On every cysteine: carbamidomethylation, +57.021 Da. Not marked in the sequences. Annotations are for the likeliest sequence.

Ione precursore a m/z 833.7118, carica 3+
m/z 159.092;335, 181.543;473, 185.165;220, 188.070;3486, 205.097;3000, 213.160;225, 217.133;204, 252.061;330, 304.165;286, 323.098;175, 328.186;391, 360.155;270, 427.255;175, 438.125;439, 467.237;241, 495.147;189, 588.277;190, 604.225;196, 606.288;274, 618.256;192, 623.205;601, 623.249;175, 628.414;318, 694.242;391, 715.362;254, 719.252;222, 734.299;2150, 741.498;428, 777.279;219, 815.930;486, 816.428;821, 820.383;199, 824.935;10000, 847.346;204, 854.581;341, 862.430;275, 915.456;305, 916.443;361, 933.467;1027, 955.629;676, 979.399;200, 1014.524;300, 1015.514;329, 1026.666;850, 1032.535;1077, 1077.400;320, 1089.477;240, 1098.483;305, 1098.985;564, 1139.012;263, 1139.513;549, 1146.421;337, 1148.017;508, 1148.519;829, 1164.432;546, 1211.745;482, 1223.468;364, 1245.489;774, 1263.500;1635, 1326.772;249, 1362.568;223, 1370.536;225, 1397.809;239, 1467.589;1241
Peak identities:
y1 +W: 205.097
y2 +V: 304.165
y8: 979.399
y10 +DE: 1223.468
y11 +F: 1370.536
y12 +P: 1467.589
y12²⁺: 734.299
b2 +VL: 213.160
b3 +D: 328.186
b4 +V: 427.255
b7 +SNS: 715.362
b8 +F: 862.430
b9 +A: 933.467
b10 +V: 1032.535
b20²⁺: 1098.483
b21²⁺ +V: 1148.017
y7-NH3: 847.346
b9-H2O: 915.456
b9-NH3: 916.443
b10-H2O: 1014.524
b10-NH3: 1015.514
b20-H2O²⁺: 1089.477
b21-H2O²⁺: 1139.012
b21-NH3²⁺: 1139.513
a2: 185.165
PFD internal: 360.155
PFDED internal: 604.225
PFDEDD internal: 719.252
imm W: 159.092
b20²⁺ iso1: 1098.985
b21²⁺ iso1: 1148.519
Sequence: VLDVSNSFAVPFDEDDKDDSVW [99%]
Theoretical neutral mass: 2498.1125 Da | Precursor error: +0.4 ppm | Backbone bonds with an ion: 12 of 21 | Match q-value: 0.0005 | Organism: Homo sapiens | Measured neutral mass: 2498.114 Da | Termini: one end was not made by the enzyme | Residues whose order the peaks leave open: V1-L2, S5-S7, D13-E14, D15-S20

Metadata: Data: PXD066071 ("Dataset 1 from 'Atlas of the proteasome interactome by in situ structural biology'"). The sample derives from Homo sapiens. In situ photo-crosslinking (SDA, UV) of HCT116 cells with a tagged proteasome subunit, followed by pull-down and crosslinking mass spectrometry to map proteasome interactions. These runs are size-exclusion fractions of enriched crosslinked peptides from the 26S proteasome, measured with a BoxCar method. Sample details: treatment: in situ SDA crosslinking with UV; fraction: SEC fraction 7. The protein sample was treated with trypsin for digestion. Tandem mass spectra were obtained on Orbitrap Eclipse.